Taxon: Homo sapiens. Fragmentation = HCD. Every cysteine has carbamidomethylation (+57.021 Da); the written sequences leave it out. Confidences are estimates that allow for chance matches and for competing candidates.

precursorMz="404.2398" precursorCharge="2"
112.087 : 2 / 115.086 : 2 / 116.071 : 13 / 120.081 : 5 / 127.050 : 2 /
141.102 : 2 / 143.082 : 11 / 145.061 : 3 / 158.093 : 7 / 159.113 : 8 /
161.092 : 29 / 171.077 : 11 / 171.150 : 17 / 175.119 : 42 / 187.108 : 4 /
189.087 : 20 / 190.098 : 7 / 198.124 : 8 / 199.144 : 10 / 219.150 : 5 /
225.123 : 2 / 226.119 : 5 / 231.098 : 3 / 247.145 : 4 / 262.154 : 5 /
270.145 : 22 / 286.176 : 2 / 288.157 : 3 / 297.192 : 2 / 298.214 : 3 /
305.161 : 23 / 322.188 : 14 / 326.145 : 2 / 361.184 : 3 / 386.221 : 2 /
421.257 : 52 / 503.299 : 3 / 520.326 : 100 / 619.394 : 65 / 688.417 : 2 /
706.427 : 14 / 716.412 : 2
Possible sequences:
- TSVVVFR | 99%
PTMs: none | Molecular formula: C37H62N10O10 | Calculated monoisotopic mass: 806.4650 Da | Mass error: +0.0 ppm | Backbone bonds with an ion: 6 of 6 | From protein: DNA polymerase subunit gamma-2 (POLG2, Q9UHN1) | Neutral mass: 806.465 Da
What each peak is: y1 175.119, y2 322.188, y3 421.257, y4 520.326, y5 619.394, y6 706.427, b2 189.087, b3 288.157, y1-NH3 158.093, y2-NH3 305.161, y4-NH3 503.299, y6-H2O 688.417, b2-H2O 171.077, b3-H2O 270.145, a2 161.092, internal-SV-CO 159.113, internal-VV-CO 171.150, internal-SV 187.108, internal-VV 199.144, internal-VF-CO 219.150, internal-VF 247.145, internal-SVV 286.176, internal-VVV 298.214, Imm-R-NH3 112.087, Imm-F 120.081